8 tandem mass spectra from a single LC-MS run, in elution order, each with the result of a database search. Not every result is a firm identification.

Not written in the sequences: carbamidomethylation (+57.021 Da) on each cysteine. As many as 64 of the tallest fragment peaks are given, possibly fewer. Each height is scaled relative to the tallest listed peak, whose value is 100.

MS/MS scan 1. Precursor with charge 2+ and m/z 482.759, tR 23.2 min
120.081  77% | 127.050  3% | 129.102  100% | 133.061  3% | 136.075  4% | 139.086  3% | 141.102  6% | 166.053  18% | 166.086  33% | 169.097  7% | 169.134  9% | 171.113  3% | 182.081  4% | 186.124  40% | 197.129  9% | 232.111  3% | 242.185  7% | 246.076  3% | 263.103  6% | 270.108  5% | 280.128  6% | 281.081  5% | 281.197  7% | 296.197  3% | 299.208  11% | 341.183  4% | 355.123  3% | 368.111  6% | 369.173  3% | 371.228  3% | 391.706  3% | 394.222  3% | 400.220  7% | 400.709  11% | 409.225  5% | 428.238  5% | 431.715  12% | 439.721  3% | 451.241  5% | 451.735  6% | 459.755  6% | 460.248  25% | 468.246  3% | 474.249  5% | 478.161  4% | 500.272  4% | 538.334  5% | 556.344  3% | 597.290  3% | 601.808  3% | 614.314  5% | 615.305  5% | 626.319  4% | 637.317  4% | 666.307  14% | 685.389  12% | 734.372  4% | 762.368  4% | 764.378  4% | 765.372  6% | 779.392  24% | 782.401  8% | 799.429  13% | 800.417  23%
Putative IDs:
* GKLKEENF, 70%
* GKIKEENF, 30%
These differ only by I and L, which have the same mass.
Fragment ions (best match): 120.081 Imm-F | 166.086 y1 | 169.097 b2-NH3 | 186.124 b2 | 242.185 internal KL | 263.103 y2-NH3 | 280.128 y2 | 281.197 b3-H2O | 299.208 b3 | 371.228 internal LKE | 391.706 b7-NH3^2 | 400.220 b7^2 | 474.249 p-NH3^2 | 500.272 internal LKEE | 538.334 b5-H2O | 556.344 b5 | 666.307 y5 | 685.389 b6 | 762.368 y6-NH3 | 779.392 y6 | 782.401 b7-NH3 | 799.429 b7

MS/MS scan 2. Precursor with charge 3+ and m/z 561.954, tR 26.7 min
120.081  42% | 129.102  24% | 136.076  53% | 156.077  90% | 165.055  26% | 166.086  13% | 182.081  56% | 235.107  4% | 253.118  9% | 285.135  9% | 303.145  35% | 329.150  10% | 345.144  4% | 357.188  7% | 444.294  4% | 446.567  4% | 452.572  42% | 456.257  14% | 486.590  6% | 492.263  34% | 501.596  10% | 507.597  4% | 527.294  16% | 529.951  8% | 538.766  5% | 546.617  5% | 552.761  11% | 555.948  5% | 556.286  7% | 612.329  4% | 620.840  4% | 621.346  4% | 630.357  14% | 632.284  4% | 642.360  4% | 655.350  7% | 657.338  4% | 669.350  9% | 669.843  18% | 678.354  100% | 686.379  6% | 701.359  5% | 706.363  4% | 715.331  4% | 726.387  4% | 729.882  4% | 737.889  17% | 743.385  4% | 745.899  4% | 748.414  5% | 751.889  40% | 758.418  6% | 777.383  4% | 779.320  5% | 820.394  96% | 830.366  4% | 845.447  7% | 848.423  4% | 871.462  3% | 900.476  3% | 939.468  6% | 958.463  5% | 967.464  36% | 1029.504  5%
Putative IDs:
* RAEVAQAKRETDFY, 99%
Modifications: none
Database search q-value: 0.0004
Source protein: Activator of basal transcription 1 (ABT1, Q9ULW3)
Protein's organism: Homo sapiens
Fragment ions: 120.081 Imm-F | 136.076 Imm-Y | 182.081 y1 | 329.150 y2 | 357.188 b3 | 456.257 b4 | 527.294 b5 | 555.948 p-H2O^3 | 556.286 p-H2O^3 isotope | 612.329 b11-NH3^2 | 620.840 b11^2 | 621.346 b11^2 isotope | 655.350 b6 | 669.350 b12-H2O^2 | 669.843 b12-NH3^2 | 678.354 b12^2 | 726.387 b7 | 751.889 b13^2 | 830.366 y6 | 958.463 y7 | 1029.504 y8

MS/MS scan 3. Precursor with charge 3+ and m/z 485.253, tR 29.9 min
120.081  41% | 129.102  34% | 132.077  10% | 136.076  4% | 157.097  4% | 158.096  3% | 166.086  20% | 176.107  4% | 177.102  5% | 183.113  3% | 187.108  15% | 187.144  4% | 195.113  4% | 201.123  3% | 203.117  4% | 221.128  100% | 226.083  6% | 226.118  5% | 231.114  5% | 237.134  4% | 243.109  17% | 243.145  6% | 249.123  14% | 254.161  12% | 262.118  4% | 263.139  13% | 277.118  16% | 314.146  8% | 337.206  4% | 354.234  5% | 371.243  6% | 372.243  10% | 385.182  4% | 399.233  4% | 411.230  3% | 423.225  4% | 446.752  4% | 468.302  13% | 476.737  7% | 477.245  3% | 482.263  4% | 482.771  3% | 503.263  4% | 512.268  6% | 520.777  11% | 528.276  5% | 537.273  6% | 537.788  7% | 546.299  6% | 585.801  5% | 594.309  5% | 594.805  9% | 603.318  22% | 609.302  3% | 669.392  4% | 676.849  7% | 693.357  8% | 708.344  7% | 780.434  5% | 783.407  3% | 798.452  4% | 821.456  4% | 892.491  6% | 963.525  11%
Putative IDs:
* TFNQAAKGVNKEF, 99%
Modifications: none
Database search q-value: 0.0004
Source protein: DnaJ homolog subfamily A member 3, mitochondrial (DNAJA3, Q96EY1)
Protein's organism: Homo sapiens
Fragment ions: 120.081 Imm-F | 129.102 internal GV-CO | 157.097 internal GV | 166.086 y1 | 221.128 a2 | 231.114 b2-H2O | 243.109 internal NQ | 243.145 internal NK | 249.123 b2 | 262.118 internal FN | 277.118 y2-H2O | 314.146 internal NQA | 385.182 internal NQAA | 399.233 internal QAAK | 411.230 y7^2 | 423.225 y3 | 446.752 y8^2 | 482.263 y9^2 | 537.273 y4 | 537.788 y10-NH3^2 | 546.299 y10^2 | 594.309 y11-H2O^2 | 594.805 y11-NH3^2 | 603.318 y11^2 | 676.849 y12^2 | 693.357 y6 | 821.456 y7 | 892.491 y8 | 963.525 y9

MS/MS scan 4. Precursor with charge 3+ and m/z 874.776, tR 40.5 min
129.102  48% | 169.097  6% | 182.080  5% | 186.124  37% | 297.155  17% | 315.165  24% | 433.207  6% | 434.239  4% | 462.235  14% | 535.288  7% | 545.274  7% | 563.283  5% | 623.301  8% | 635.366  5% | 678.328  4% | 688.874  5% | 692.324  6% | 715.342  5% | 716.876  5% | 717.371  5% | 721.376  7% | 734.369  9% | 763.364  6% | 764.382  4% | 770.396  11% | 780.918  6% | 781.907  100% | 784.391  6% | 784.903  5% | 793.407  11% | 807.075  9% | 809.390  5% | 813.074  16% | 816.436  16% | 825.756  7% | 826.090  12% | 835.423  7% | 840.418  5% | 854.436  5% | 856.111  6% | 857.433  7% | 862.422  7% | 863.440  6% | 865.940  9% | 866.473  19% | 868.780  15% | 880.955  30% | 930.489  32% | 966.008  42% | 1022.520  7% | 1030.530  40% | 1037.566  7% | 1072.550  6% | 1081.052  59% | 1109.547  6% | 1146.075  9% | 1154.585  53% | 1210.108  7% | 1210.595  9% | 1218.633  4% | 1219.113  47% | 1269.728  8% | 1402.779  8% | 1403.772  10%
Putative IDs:
* GKEFTEAVEAKQVAQQEAERARF, 90%
Modifications: none
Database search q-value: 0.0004
Source protein: Prohibitin 1 (PHB1, P35232)
Protein's organism: Homo sapiens
Fragment ions: 169.097 b2-NH3 | 186.124 b2 | 297.155 b3-H2O | 315.165 b3 | 434.239 a4 | 462.235 b4 | 535.288 a5 | 545.274 b5-H2O | 563.283 b5 | 692.324 b6 | 763.364 b7 | 780.918 y13^2 | 813.074 y21^3 | 816.436 y14^2 | 862.422 b8 | 868.780 p-H2O^3 | 880.955 y15^2 | 930.489 y16^2 | 966.008 y17^2 | 1030.530 y18^2 | 1072.550 y19-NH3^2 | 1081.052 y19^2 | 1146.075 y20-NH3^2 | 1154.585 y20^2 | 1210.108 y21-H2O^2 | 1210.595 y21-NH3^2 | 1219.113 y21^2

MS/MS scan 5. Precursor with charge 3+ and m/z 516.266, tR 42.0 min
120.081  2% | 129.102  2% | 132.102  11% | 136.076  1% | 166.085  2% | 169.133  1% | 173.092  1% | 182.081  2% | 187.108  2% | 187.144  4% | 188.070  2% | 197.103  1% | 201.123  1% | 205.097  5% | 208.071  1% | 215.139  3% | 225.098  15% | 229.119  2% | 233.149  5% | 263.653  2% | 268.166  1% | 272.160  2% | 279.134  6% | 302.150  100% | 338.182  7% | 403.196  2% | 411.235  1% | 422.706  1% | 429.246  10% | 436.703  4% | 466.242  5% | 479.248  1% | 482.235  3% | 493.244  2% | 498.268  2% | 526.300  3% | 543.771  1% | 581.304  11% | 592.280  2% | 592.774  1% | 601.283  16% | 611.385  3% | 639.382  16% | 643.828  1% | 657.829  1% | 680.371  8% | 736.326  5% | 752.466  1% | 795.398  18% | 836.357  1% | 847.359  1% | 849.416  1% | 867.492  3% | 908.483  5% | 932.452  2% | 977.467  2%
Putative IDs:
* SHLQPGDHLTDITL, 99%
Modifications: none
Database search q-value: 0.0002
Source protein: Lysine--tRNA ligase (KARS1, Q15046)
Protein's organism: Homo sapiens
Fragment ions: 132.102 y1 | 197.103 a2 | 201.123 internal DI-CO | 215.139 y2-H2O | 225.098 b2 | 229.119 internal DI | 233.149 y2 | 302.150 b6-NH3^2 | 338.182 b3 | 436.703 b8^2 | 466.242 b4 | 493.244 b9^2 | 543.771 b10^2 | 592.280 b11-H2O^2 | 592.774 b11-NH3^2 | 601.283 b11^2 | 657.829 b12^2

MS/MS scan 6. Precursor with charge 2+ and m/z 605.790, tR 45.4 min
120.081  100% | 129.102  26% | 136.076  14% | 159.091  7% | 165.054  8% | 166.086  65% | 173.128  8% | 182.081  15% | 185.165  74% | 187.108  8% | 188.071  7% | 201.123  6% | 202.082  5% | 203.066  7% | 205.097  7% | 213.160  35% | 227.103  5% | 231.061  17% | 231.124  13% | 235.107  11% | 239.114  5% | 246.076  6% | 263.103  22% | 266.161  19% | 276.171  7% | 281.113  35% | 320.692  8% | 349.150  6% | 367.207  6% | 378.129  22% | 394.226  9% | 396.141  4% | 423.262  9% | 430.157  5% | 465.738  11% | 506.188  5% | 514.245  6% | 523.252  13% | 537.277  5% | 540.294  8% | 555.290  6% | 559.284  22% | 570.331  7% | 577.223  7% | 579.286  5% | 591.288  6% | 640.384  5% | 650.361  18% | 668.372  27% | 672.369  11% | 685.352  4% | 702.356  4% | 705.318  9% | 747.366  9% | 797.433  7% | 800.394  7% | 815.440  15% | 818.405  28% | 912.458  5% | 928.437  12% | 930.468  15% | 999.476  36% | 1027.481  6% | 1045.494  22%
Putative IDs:
* KHTTSIFDDF, 99%
Modifications: none
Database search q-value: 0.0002
Fragment ions: 120.081 Imm-F | 166.086 y1 | 173.128 internal SI-CO | 201.123 internal SI | 203.066 internal DD-CO | 231.061 internal DD | 239.114 internal HT | 263.103 y2-H2O | 266.161 b2 | 281.113 y2 | 367.207 b3 | 378.129 y3-H2O | 396.141 y3 | 465.738 b8^2 | 514.245 b9-H2O^2 | 523.252 b9^2 | 537.277 b5-H2O | 555.290 b5 | 650.361 b6-H2O | 668.372 b6 | 797.433 b7-H2O | 815.440 b7 | 912.458 b8-H2O | 930.468 b8 | 1027.481 b9-H2O | 1045.494 b9

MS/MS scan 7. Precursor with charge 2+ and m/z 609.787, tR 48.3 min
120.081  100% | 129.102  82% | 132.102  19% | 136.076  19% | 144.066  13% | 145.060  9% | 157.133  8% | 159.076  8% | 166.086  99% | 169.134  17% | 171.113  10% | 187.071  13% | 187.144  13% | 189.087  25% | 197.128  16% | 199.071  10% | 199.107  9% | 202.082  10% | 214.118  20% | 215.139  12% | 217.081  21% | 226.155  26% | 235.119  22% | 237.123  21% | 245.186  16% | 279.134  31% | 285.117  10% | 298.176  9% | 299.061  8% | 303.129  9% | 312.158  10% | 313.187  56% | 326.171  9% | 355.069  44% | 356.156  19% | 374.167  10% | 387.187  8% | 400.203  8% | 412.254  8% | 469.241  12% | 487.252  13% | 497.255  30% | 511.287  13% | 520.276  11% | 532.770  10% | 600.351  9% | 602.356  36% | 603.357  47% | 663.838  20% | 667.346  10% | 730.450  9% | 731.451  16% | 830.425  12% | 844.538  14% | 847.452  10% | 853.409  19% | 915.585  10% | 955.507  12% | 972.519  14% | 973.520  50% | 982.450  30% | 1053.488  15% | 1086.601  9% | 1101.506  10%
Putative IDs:
* KLDYFGEEAF, 99%
Modifications: none
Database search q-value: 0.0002
Source protein: Asparagine--tRNA ligase, cytoplasmic (NARS1, O43776)
Protein's organism: Homo sapiens
Fragment ions: 120.081 Imm-F | 136.076 Imm-Y | 166.086 y1 | 237.123 y2 | 520.276 b4 | 667.346 b5 | 853.409 b7 | 982.450 b8 | 1053.488 b9

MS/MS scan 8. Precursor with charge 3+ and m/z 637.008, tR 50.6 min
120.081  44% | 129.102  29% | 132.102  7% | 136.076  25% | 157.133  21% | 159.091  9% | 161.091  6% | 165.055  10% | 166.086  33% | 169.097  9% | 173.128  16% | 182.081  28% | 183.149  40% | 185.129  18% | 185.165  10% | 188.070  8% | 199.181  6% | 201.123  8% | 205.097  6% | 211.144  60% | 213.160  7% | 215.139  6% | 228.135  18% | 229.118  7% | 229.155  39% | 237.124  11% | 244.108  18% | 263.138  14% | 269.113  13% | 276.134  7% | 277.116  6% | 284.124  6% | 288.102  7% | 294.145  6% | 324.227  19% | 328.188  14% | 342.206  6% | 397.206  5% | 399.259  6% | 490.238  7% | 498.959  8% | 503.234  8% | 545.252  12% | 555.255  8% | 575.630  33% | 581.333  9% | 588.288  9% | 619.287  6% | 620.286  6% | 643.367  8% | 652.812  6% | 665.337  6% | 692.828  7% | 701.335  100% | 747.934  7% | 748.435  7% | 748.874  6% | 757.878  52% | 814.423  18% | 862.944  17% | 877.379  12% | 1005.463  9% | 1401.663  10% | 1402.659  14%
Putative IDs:
* LAPLLPEGIKEEEERW, 99%
Modifications: none
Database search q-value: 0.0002
Source protein: Formin-binding protein 4 (FNBP4, Q8N3X1)
Protein's organism: Homo sapiens
Fragment ions: 157.133 a2 | 159.091 Imm-W | 185.129 b2 | 205.097 y1 | 284.124 internal PEG | 324.227 internal PLL | 397.206 internal LPEG | 490.238 y3 | 503.234 y7^2 | 575.630 y14^3 | 588.288 y9^2 | 619.287 y4 | 652.812 y10^2 | 692.828 y11-NH3^2 | 701.335 y11^2 | 748.874 y12-H2O^2 | 757.878 y12^2 | 814.423 y13^2 | 862.944 y14^2 | 1005.463 y7 | 1401.663 y11 | 1402.659 y11 isotope

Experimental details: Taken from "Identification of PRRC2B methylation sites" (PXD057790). Organism(s): Homo sapiens. The sample: strain: HEK 293T; extract: chymotrypsin digest. Digest: chymotrypsin. The spectra come from Q Exactive, and fragmentation was by HCD.